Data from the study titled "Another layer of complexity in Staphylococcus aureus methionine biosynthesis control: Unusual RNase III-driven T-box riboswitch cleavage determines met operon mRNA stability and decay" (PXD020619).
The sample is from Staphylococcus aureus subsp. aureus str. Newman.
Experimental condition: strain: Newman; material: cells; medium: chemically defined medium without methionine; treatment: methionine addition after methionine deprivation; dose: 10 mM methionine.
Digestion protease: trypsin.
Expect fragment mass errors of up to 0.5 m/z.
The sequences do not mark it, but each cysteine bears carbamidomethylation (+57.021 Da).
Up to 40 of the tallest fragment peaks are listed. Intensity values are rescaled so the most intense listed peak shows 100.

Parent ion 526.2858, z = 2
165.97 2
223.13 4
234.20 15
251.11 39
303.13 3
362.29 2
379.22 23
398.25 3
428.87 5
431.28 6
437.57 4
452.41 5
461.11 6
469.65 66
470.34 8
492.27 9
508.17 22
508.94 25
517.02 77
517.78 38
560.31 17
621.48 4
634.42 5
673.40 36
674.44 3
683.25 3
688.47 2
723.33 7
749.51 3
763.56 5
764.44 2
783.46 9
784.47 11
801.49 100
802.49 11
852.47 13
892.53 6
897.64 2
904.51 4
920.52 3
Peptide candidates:
1) IHQIEQQR (confidence 0.99)
PTMs: none
Precursor mass error: +0.0 ppm
Matched intensity: 70%
Protein: Bifunctional protein PyrR (pyrR, A6QG99)
Protein positions: 53-60
Organism: Staphylococcus aureus
Order taken from the database: Q7-R8
Interpreted peaks: y6 (801.49) | parent-H2O(2+) (517.02) | y7(2+) (469.65) | b2 (251.11) | y5 (673.40) | b3 (379.22) | y4 (560.31) | y6+i (802.49) | y6-NH3 (784.47) | b4 (492.27) | y6-H2O (783.46) | y3 (431.28) | b5 (621.48) | a2 (223.13) | y5+i (674.44) | y2 (303.13) | y7-H2O (920.52) | b6 (749.51) | b3-NH3 (362.29)